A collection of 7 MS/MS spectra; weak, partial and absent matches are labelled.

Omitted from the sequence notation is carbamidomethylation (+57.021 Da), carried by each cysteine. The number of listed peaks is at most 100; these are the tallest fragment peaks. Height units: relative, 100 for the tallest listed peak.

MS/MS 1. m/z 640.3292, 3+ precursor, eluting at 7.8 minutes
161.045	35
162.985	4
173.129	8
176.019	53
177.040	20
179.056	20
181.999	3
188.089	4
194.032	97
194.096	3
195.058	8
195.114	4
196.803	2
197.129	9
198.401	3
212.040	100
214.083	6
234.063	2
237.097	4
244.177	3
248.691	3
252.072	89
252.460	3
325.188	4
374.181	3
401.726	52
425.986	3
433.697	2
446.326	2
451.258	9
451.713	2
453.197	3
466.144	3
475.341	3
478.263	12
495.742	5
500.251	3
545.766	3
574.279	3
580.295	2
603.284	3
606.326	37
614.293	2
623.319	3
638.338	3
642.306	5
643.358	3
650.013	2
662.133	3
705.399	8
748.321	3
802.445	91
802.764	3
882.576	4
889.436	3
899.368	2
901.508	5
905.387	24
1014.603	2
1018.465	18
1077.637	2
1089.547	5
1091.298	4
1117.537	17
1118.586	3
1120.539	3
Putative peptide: LSFQEFMIVPVGAPSFK and a sodium ion in place of a proton (+21.982 Da), position not fixed by the fragments
Estimated confidence: about even, 40%
Ions assigned: 173.13 = a2; 325.19 = int. PVGA; 401.73 = y8^2; 451.26 = y9^2; 478.26 = y4; 606.33 = y6; 638.34 = y12-17^2; 705.40 = y7; 802.45 = y8; 901.51 = y9; 905.39 = b7; 1014.60 = y10; 1018.47 = b8; 1089.55 = a9; 1117.54 = b9

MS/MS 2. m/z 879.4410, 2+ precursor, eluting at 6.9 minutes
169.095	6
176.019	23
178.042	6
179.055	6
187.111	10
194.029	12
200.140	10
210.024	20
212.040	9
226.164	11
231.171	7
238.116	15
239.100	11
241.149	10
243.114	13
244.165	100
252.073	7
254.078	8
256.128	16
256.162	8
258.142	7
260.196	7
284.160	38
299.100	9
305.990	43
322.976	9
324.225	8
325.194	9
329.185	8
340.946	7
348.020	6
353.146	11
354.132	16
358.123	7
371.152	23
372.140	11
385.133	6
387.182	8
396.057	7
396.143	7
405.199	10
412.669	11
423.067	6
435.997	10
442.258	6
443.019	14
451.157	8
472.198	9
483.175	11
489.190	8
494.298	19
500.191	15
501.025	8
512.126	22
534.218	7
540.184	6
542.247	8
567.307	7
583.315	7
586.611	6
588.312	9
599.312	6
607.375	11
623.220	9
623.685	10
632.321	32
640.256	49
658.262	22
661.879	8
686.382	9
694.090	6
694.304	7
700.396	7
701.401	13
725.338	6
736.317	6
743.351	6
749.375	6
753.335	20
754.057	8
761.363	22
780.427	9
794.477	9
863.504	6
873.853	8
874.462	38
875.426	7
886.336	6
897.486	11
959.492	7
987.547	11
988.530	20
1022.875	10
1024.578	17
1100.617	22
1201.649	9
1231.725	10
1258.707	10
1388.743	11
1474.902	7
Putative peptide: (ac)-VNDEGTLLLENLEEK
Estimated confidence: highly likely, 85%
Calculated mass: 1756.8731 Da | Matched intensity: 32% | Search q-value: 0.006
Ions assigned: 238.12 = b2-18; 239.10 = b2-17; 256.13 = b2; 258.14 = y2-18; 353.15 = b3-18; 354.13 = b3-17; 371.15 = b3; 387.18 = y3-18; 405.20 = y3; 472.20 = a4; 483.18 = b4-17; 500.19 = b4; 540.18 = b5-17; 632.32 = y5; 640.26 = b6-18; 658.26 = b6; 743.35 = y6-18; 753.34 = b7-18; 761.36 = y6; 874.46 = y7; 987.55 = y8; 1100.62 = y9; 1201.65 = y10; 1258.71 = y11

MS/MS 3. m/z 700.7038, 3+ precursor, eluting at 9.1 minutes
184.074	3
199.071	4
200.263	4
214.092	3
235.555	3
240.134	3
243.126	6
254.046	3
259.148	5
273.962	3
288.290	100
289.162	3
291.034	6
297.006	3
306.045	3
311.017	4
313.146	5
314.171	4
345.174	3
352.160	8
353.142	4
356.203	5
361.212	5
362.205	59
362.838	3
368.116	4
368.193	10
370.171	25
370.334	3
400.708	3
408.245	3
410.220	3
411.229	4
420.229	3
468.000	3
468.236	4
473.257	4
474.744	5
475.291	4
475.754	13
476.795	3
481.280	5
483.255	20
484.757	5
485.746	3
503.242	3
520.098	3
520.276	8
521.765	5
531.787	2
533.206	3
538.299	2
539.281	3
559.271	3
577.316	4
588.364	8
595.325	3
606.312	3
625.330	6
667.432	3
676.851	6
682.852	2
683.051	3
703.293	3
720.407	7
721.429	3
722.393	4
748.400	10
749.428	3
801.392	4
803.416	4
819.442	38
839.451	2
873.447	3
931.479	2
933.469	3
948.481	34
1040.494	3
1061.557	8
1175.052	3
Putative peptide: (+26)-VNQIGSITEAIEACLLSQK
Estimated confidence: highly likely, 85%
Calculated mass: 2099.0933 Da | Matched intensity: 36% | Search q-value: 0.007
Ions assigned: 240.13 = b2; 314.17 = int. EAI; 345.17 = y3-17; 362.21 = y3; 368.19 = b3; 410.22 = y7^2; 474.74 = y8^2; 475.29 = y4; 481.28 = b4; 538.30 = b5; 588.36 = y5; 625.33 = b6; 720.41 = b7-18; 748.40 = y6; 819.44 = y7; 839.45 = b8; 948.48 = y8; 1061.56 = y9

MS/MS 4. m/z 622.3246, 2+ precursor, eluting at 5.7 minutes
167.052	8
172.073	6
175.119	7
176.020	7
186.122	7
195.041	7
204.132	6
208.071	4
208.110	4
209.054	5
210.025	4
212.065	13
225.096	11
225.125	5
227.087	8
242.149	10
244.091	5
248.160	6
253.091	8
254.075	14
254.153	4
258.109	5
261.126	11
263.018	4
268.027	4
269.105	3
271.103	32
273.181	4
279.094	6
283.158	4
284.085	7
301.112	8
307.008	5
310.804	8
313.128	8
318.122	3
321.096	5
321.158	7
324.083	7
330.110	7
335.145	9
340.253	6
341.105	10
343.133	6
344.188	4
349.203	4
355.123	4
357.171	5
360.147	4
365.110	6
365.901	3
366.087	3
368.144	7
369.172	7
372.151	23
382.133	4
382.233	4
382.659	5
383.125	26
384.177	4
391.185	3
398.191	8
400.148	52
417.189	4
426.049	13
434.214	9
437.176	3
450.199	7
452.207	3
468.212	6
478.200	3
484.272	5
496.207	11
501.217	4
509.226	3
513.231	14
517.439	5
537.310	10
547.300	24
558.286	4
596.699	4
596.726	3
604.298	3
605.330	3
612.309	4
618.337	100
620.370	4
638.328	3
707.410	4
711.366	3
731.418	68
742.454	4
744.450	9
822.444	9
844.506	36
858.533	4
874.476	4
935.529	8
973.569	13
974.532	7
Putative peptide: (ac)-NNELIALVCR
Estimated confidence: more likely than not, 80%
Ions assigned: 175.12 = y1; 244.09 = int. NE; 253.09 = b2-18; 254.08 = b2-17; 271.10 = b2; 318.12 = y2-17; 335.15 = y2; 372.15 = a3; 382.13 = b3-18; 383.13 = b3-17; 400.15 = b3; 417.19 = y3-17; 434.21 = y3; 496.21 = b4-17; 513.23 = b4; 547.30 = y4; 618.34 = y5; 731.42 = y6; 844.51 = y7; 973.57 = y8

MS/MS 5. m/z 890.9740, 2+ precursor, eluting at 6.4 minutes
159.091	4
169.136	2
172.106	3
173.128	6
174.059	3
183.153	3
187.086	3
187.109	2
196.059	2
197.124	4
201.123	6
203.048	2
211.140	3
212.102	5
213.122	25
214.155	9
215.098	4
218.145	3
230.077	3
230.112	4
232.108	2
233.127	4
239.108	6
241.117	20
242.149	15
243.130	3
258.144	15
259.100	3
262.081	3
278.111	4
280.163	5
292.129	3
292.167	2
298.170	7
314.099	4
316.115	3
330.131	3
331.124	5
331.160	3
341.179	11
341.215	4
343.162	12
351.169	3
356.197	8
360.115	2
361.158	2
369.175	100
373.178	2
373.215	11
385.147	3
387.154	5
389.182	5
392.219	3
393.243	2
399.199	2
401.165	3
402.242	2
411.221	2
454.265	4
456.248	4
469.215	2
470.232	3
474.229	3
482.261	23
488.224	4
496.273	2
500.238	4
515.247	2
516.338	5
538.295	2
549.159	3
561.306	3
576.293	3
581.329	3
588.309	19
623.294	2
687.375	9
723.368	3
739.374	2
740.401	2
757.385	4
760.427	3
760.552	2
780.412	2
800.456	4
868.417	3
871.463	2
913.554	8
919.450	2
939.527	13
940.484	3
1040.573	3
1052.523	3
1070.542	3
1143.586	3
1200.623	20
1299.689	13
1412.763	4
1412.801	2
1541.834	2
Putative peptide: (+26)-DVQIVGDDLLVTNPTR
Estimated confidence: highly likely, 90%
Calculated mass: 1779.9367 Da | Matched intensity: 57% | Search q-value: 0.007
Ions assigned: 173.13 = int. VT-28; 201.12 = int. VT; 212.10 = int. NP; 213.12 = a2; 214.16 = int. QI-28; 241.12 = b2; 242.15 = int. QI; 341.18 = a3; 341.22 = int. VQI; 351.17 = b3-18; 356.20 = y3-17; 369.18 = b3; 373.22 = y3; 401.17 = int. GDDL; 454.27 = a4; 470.23 = y4-17; 482.26 = b4; 581.33 = b5; 588.31 = y5; 687.38 = y6; 800.46 = y7; 868.42 = b8; 913.55 = y8; 1143.59 = y10; 1200.62 = y11; 1299.69 = y12; 1412.76 = y13

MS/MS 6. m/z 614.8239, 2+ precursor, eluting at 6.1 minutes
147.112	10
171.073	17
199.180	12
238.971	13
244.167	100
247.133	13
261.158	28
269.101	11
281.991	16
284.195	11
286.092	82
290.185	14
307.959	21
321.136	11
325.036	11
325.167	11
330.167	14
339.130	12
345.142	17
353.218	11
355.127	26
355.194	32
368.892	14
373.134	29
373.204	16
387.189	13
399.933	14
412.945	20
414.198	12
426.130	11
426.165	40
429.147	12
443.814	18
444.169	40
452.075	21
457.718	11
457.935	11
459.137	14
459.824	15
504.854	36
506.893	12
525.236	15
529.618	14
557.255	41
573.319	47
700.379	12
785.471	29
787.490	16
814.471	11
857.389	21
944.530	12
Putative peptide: (+26)-SGDSALVSLEPK
Estimated confidence: highly likely, 90%
Calculated mass: 1227.6347 Da | Matched intensity: 41% | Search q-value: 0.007
Ions assigned: 147.11 = y1; 171.07 = b2; 244.17 = y2; 284.20 = int. ALV; 355.13 = b4-18; 355.19 = y3-18; 373.13 = b4; 373.20 = y3; 426.17 = b5-18; 444.17 = b5; 557.26 = b6; 573.32 = y5; 785.47 = y7

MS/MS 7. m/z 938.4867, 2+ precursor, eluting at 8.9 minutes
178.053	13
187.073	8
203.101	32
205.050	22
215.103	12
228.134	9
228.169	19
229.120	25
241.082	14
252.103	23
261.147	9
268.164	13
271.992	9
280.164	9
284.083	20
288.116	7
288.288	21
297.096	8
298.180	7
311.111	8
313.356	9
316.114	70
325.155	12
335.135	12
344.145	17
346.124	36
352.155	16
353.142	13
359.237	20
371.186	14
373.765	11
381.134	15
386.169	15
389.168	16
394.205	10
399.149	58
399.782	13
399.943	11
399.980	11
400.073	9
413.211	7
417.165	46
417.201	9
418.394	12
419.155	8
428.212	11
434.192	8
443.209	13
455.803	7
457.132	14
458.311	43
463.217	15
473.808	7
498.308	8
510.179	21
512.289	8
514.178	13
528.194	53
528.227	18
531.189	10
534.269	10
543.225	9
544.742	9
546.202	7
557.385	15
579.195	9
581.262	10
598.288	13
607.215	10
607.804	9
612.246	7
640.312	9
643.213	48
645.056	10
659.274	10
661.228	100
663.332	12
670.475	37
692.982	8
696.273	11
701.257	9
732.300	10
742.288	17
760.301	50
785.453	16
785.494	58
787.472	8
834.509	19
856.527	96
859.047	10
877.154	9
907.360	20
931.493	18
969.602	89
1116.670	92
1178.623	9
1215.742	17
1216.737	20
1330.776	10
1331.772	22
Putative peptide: (ac)-SGETEDVFIADLVVALR
Estimated confidence: highly likely, 90%
Calculated mass: 1874.9626 Da | Matched intensity: 54% | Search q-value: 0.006
Ions assigned: 187.07 = b2; 215.10 = int. DV; 229.12 = int. DL; 288.12 = a3; 316.11 = b3; 344.15 = int. EDV; 346.12 = int. TED; 359.24 = y3; 389.17 = a4; 399.15 = b4-18; 417.17 = b4; 458.31 = y4; 528.19 = b5-18; 546.20 = b5; 557.39 = y5; 643.21 = b6-18; 661.23 = b6; 732.30 = a7; 742.29 = b7-18; 760.30 = b7; 785.49 = y7; 856.53 = y8; 907.36 = b8; 969.60 = y9; 1116.67 = y10; 1215.74 = y11; 1216.74 = y11 M+1; 1330.78 = y12

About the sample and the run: The biological source of the sample is Plasmodium falciparum 3D7. The study asks which Plasmodium falciparum proteins bind the mRNA 5′-cap in vivo, to test whether eIF4E, eIF4A and eIF4G form an eIF4F complex. Native parasite protein extract was bound to m7GTP agarose beads, eluted with m7GTP and analysed by LC-MS/MS, with non-methylated GTP beads as the control. The protease here was trypsin. Spectrometer: impact II.